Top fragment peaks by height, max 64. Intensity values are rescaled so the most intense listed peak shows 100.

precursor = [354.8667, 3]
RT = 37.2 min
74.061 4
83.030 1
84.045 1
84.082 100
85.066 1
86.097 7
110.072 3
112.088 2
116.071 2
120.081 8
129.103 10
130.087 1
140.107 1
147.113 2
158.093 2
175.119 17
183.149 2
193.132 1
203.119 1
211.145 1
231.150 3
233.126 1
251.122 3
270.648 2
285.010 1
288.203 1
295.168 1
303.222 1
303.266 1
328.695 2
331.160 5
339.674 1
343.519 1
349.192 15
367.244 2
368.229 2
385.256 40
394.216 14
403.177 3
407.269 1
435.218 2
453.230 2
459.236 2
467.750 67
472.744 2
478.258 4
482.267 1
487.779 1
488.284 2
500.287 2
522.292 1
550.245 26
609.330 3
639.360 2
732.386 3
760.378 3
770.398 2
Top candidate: KFMRDPIR (0.99)
Modified residues: none; Formula: C47H79N15O11S; Theoretical neutral mass: 1061.5804 Da; Intensity explained: 83%; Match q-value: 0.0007; Observed mass: 1061.578 Da
Annotated peaks: y1 at 175.119, y2 at 288.203, y3 at 385.256, y3^2 at 193.132, y4 at 500.287, y5^2 at 328.695, y6^2 at 394.216, y7^2 at 467.750, b5^2 at 339.674, y1-17 at 158.093, y3-18 at 367.244, y3-17 at 368.229, y5-17 at 639.360, y6-17 at 770.398, y7-17^2 at 459.236, b5-17^2 at 331.160, precursor-17^3 at 349.192, int PI-28 at 183.149, int PI at 211.145, int MRD at 403.177, int FMR at 435.218, int FMRD at 550.245, imm(K-17) at 84.082, imm(L/I) at 86.097, imm(R-17) at 112.088, imm(F) at 120.081

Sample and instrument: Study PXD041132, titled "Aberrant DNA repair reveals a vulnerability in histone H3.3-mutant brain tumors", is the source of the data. Sample organism: Homo sapiens. Conditions of this sample: strain: U2OS; material: cells (histone gel bands from total extract). Digestion enzyme: trypsin. Data were collected with HCD fragmentation on Q Exactive HF.